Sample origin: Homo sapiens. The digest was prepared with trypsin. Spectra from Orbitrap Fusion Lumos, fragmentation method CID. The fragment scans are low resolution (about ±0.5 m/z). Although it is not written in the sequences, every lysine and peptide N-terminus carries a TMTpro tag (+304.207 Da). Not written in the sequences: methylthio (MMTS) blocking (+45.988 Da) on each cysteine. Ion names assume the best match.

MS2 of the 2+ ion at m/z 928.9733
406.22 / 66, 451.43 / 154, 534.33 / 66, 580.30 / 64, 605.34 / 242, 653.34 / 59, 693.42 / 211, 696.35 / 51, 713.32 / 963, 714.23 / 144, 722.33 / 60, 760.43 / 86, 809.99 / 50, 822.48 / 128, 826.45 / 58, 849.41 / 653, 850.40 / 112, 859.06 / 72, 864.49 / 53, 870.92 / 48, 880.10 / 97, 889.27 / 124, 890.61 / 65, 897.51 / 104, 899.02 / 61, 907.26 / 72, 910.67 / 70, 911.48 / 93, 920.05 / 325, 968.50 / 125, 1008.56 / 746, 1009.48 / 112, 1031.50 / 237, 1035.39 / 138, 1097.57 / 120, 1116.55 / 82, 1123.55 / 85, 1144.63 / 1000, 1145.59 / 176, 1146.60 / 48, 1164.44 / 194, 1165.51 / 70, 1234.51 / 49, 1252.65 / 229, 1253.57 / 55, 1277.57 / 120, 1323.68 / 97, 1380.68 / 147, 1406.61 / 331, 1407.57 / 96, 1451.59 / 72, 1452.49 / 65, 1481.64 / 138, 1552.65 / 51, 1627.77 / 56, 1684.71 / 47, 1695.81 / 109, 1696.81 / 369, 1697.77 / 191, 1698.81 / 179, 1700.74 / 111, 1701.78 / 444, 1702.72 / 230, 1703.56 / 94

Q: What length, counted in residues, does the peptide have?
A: Peptide length = 12 residues.

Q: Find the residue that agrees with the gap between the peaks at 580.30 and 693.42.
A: With a residue mass of 113.08, leucine or isoleucine (L/I) matches the gap of 113.12.

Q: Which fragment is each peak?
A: {"y1": 451.43, "y2": 580.30, "y3": 693.42, "y4": 822.48, "y6": 1008.56, "y7": 1123.55, "y8": 1252.65, "y10++": 713.32, "y11": 1481.64, "b4": 605.34, "b6": 849.41, "b8": 1035.39, "b9": 1164.44, "b10": 1277.57, "b11": 1406.61, "y8-H2O": 1234.51, "prec-H2O++": 920.05, "b6 isotope": 850.40, "y6 isotope": 1009.48, "b9 isotope": 1165.51, "y8 isotope": 1253.57, "b11 isotope": 1407.57}

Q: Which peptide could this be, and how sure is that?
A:
- AGGDEDGEELEK (firm, 99%)

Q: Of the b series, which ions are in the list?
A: b4, b6, b8, b9, b10 and b11.

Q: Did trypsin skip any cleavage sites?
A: None present.